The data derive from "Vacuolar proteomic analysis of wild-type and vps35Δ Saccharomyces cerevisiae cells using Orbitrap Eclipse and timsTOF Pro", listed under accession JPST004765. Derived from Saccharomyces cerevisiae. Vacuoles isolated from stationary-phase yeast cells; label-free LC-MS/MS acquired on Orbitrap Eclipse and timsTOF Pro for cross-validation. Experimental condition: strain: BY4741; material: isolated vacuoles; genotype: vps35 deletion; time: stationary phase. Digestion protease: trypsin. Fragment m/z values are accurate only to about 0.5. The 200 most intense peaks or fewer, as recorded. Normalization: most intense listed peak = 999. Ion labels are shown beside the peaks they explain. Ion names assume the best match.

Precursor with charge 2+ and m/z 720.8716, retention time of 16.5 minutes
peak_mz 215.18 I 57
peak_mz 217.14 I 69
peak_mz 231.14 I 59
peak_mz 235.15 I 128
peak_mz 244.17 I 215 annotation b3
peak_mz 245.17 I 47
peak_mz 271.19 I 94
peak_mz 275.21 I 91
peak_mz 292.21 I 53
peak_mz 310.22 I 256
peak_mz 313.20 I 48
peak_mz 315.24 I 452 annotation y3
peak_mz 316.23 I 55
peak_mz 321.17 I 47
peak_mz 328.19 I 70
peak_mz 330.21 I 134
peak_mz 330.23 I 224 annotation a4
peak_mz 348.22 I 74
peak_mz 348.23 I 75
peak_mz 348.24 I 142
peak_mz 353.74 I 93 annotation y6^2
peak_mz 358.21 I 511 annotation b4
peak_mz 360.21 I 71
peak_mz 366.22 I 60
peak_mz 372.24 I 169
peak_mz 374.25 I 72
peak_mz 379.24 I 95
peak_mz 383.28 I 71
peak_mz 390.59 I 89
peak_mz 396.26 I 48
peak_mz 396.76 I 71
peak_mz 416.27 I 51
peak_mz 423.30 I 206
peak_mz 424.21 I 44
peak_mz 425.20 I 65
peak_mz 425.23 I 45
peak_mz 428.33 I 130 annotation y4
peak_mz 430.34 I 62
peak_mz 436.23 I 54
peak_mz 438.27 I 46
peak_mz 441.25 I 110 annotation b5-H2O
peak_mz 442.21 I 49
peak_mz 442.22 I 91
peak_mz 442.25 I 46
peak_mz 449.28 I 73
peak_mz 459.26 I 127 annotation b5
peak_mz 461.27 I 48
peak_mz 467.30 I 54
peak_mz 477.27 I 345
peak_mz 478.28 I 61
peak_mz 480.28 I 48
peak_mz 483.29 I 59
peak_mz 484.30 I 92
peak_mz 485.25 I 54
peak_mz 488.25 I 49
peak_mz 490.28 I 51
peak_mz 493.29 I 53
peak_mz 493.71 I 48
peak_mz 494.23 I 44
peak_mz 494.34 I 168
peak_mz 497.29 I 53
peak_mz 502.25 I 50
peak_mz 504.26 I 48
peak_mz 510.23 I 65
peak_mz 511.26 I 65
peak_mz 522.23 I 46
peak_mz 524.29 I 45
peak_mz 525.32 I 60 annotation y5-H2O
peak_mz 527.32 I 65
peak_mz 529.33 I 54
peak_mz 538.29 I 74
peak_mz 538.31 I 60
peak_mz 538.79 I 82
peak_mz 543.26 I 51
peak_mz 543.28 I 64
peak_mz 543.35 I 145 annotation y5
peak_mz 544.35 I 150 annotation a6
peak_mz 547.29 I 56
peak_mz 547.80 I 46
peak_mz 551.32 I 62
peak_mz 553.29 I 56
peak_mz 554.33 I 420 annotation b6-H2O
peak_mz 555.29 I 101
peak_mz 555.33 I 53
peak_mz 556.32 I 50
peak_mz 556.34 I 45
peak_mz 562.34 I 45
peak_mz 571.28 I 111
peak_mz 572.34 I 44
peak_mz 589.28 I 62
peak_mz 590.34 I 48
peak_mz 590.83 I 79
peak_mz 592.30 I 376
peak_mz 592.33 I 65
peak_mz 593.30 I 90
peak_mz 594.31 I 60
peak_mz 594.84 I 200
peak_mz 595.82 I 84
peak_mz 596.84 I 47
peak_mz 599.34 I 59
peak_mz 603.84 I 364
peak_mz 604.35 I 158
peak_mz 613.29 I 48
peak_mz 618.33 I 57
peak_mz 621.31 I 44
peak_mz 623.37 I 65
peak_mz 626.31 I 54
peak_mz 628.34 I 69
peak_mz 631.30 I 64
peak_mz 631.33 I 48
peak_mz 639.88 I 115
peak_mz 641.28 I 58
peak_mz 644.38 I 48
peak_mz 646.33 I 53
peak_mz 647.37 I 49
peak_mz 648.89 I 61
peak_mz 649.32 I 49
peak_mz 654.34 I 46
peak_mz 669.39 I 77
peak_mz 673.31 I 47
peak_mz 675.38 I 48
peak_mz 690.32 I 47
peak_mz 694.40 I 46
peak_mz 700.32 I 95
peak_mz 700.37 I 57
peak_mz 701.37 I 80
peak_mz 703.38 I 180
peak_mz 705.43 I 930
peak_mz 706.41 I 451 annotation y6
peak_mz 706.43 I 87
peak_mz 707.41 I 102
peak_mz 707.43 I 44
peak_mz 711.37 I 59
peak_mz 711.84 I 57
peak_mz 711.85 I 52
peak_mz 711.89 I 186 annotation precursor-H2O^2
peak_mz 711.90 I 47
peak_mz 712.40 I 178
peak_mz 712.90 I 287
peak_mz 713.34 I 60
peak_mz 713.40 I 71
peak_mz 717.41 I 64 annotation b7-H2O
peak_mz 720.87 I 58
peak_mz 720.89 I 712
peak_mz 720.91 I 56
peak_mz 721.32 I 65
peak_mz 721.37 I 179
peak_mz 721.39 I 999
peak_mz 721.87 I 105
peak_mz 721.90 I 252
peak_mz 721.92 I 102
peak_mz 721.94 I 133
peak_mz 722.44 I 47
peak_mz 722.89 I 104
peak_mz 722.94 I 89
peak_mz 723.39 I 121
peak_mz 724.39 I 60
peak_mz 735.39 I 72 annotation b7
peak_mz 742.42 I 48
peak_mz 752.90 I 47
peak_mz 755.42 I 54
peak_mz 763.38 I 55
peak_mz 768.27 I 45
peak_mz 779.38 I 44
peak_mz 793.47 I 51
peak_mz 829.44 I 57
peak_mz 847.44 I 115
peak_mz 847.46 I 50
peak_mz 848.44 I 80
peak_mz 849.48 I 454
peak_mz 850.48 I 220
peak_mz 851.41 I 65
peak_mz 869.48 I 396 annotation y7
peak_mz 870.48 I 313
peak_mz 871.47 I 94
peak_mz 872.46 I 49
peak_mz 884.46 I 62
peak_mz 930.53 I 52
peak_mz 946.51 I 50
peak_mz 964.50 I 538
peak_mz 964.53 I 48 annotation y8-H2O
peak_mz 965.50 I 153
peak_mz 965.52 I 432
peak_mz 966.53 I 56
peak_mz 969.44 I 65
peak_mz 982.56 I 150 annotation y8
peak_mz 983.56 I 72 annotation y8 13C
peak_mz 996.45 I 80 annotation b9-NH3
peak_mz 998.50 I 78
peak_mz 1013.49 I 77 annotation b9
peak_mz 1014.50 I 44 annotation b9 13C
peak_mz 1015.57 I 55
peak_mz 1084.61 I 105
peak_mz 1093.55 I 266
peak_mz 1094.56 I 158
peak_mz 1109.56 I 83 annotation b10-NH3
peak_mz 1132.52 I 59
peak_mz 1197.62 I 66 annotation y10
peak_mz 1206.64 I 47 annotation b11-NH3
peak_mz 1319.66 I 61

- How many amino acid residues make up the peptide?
  It has 13 residues.

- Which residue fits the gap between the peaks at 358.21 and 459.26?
  Peak-to-peak difference 101.05; matches threonine (T), residue mass 101.05.

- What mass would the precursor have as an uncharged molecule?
  The expression (m/z − 1.00728) × 2 evaluates to 1439.729 Da.

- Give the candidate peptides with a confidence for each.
  SGVNTLYYDIPAK
Probability correct: 99%

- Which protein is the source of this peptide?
  Sterol 3-beta-glucosyltransferase (ATG26, Q06321), residues 412 to 424.

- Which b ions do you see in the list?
  b3, b4, b5, b7 and b9.

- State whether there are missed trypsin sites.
  None present.